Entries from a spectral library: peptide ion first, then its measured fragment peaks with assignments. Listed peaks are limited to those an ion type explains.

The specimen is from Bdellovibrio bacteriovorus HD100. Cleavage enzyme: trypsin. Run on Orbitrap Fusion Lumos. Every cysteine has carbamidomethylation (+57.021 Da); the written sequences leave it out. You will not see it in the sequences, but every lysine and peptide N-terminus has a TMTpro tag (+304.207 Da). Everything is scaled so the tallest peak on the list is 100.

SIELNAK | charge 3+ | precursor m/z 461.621
305.214 (21) [cleaved tag]
392.246 (33) [b1]
451.320 (71) [y1]
505.331 (47) [b2]
522.357 (32) [y2]
619.375 (27) [y3-NH3]
634.374 (100) [b3]
636.401 (19) [y3]
732.462 (6) [y4-NH3]
747.460 (21) [b4]
Match probability: 99%

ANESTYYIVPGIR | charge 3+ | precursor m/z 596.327
136.075 (100) [imm(Y)]
221.642 (6) [y4++]
249.159 (6) [int. YI-CO]
268.165 (5) [int. PGI]
277.154 (5) [int. YI]
305.213 (24) [cleaved tag]
348.256 (12) [a1]
376.251 (27) [b1]
425.250 (20) [y4-NH3]
442.275 (72) [y4]
490.291 (22) [b2]
541.343 (38) [y5]
591.343 (7) [a3]
619.334 (27) [b3]
654.427 (64) [y6]
688.357 (20) [b4-H2O]
706.366 (18) [b4]
789.402 (42) [b5-H2O]
807.413 (31) [b5]
817.489 (57) [y7]
942.485 (6) [a6]
952.471 (10) [b6-H2O]
970.481 (20) [b6]
980.560 (8) [y8]
1133.544 (8) [b7]
Match probability: 99%

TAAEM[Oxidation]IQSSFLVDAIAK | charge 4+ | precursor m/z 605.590
120.080 (10) [imm(F)]
215.103 (3) [int. VD]
242.149 (5) [int. IQ]
277.085 (7) [int. EM[Oxidation]]
305.214 (7) [cleaved tag]
328.186 (5) [int. LVD]
406.262 (4) [b1]
451.319 (58) [y1]
477.300 (13) [b2]
522.356 (100) [y2]
548.335 (25) [b3]
635.440 (14) [y3]
649.380 (3) [a4]
677.377 (37) [b4]
760.413 (5) [b5-CH4SO]
821.502 (7) [y5]
824.411 (43) [b5]
937.493 (19) [b6]
1065.553 (6) [b7]
1221.613 (3) [b9-H2O]
Match probability: 99%

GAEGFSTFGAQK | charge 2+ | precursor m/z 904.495
305.215 (35) [cleaved tag]
362.237 (30) [b1]
405.277 (11) [a2]
433.274 (32) [b2]
451.320 (100) [y1]
534.319 (10) [a3]
561.367 (9) [y2-H2O]
562.312 (66) [b3]
579.379 (54) [y2]
619.338 (35) [b4]
650.413 (30) [y3]
707.436 (92) [y4]
738.407 (27) [a5]
766.405 (46) [b5]
853.440 (39) [b6]
854.506 (71) [y5]
895.490 (37) [precursor-H2O++]
936.469 (27) [b7-H2O]
954.492 (37) [b7]
955.547 (23) [y6]
1042.587 (47) [y7]
1083.539 (21) [b8-H2O]
1101.552 (30) [b8]
1158.573 (37) [b9]
1189.658 (11) [y8]
1229.616 (55) [b10]
1246.671 (54) [y9]
1357.671 (38) [b11]
Match probability: 99%